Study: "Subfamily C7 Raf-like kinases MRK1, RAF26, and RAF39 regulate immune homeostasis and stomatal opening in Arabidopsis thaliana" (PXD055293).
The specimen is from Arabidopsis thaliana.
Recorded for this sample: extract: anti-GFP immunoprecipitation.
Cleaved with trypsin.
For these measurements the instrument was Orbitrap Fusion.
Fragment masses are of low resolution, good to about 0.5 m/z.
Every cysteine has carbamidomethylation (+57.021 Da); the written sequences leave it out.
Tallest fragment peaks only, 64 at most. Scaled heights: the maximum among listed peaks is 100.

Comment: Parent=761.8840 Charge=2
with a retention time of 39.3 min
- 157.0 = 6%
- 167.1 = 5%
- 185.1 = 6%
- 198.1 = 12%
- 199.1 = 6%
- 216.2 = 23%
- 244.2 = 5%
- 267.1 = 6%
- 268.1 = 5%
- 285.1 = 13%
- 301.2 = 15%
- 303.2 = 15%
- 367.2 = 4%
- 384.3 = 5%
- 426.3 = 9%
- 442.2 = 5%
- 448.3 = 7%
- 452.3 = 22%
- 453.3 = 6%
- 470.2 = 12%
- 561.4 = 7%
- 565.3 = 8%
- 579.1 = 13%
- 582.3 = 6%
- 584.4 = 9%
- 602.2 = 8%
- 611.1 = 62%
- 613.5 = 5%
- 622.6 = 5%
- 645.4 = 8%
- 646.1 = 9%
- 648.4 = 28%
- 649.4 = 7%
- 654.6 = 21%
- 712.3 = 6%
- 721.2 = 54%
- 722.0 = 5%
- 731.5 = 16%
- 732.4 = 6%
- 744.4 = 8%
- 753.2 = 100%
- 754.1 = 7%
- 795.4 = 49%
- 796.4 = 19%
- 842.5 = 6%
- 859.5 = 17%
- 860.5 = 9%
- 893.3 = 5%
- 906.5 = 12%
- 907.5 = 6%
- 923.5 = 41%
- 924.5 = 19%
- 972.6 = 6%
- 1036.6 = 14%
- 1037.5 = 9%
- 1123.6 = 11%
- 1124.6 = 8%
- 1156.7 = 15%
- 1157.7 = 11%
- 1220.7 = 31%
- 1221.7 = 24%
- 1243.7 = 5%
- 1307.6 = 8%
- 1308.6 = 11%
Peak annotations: 244.2 is y2, 301.2 is y3, 448.3 is y4, 561.4 is y5, 648.4 is y6, 795.4 is y7, 923.5 is y8, 1036.6 is y9, 1123.6 is y10, 1220.7 is y11, 611.1 is y11^2, 1307.6 is y12, 654.6 is y12^2, 216.2 is b2, 303.2 is b3, 906.5 is y8-17, 645.4 is y12-18^2, 198.1 is b2-18, 285.1 is b3-18, 470.2 is b5-17, 582.3 is b6-18, 753.2 is precursor-18^2, 649.4 is y6 isotope, 796.4 is y7 isotope, 907.5 is y8-17 isotope, 924.5 is y8 isotope, 1037.5 is y9 isotope, 1124.6 is y10 isotope, 1221.7 is y11 isotope
Suggested sequence: QSSPSLQFSLM(+15.99)GPK, probability 99%
Chemical formula: C66H107N17O22S
Calculated monoisotopic mass: 1521.7497 Da
Precursor mass error: +2.4 ppm
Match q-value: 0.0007
Order not fixed by the main ion series: Q1-S2, P13-K14